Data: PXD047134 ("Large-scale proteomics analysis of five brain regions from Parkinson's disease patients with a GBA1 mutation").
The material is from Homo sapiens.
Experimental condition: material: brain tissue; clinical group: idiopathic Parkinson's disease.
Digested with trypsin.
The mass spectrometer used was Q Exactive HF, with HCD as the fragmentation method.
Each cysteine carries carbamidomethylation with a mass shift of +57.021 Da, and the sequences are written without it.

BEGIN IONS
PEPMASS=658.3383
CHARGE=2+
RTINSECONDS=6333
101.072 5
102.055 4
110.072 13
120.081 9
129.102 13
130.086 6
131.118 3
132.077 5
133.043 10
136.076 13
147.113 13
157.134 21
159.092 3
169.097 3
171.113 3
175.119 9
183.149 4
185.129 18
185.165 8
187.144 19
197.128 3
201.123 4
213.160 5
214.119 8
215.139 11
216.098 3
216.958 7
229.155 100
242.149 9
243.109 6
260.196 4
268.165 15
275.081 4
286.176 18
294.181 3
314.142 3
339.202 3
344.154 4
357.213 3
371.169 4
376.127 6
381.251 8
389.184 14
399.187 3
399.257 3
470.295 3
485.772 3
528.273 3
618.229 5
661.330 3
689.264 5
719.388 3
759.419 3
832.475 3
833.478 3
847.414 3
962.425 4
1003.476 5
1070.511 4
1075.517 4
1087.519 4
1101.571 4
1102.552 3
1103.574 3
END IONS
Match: AITIANQTNCPL
Match probability: 0.99
Modified residues: only the fixed ones
Error: +1.4 ppm
Share of listed intensity explained: 55%
Bonds covered: 6 of 11
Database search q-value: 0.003
Species: Homo sapiens
Precursor neutral mass: 1314.662 Da
Termini: one end was not made by the enzyme
Order not shown by the fragments: A1-I2, N6-N9, P11-L12
Fragment ions:
229.155: y2
389.184: y3
185.129: b2
286.176: b3
399.257: b4
470.295: b5
1087.519: b10
268.165: b3-H2O
381.251: b4-H2O
157.134: a2
187.144: internal-IT-CO
197.128: internal-IT-H2O
215.139: internal-IT
216.098: internal-TN
243.109: internal-NQ
275.081: internal-NC
344.154: internal-NQT
376.127: internal-TNC
101.072: Q immonium
133.043: C(cam) immonium